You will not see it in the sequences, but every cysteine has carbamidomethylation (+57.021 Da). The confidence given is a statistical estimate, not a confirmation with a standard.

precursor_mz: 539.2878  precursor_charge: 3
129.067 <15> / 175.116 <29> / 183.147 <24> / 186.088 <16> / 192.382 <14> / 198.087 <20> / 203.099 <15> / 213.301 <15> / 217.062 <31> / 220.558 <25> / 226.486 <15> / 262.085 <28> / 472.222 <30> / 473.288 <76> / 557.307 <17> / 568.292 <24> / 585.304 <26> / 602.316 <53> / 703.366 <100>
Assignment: M[+15.9949]NPLIQSLTEGQLR
Match confidence: 99%
Modified residues: oxidation on M1 | Backbone bonds with an ion: 7 of 13 | Protein match: Large ribosomal subunit protein bL19 (rplS, Q97QC6) | Taxon: Streptococcus pneumoniae | Neutral mass: 1614.842 Da | Residues whose order the peaks leave open: M1-N2, P3-L4, Q6-L8, G11-L13
Peak labels:
y(1) 175.116
internal-GQ 186.088
b(2)-CH4SO 198.087
b(2) 262.085
b(4) 472.222
y(4) 473.288
a(5) 557.307
b(5) 585.304
y(5) 602.316
y(6) 703.366

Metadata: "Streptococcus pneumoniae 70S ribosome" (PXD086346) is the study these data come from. The material is from Streptococcus pneumoniae TIGR4. Experimental condition: strain: TIGR4; material: purified 70S ribosome; genotype: wild type; extract: in-gel trypsin digest, three gel slices. Digestion: trypsin. Spectrometer: Q Exactive HF.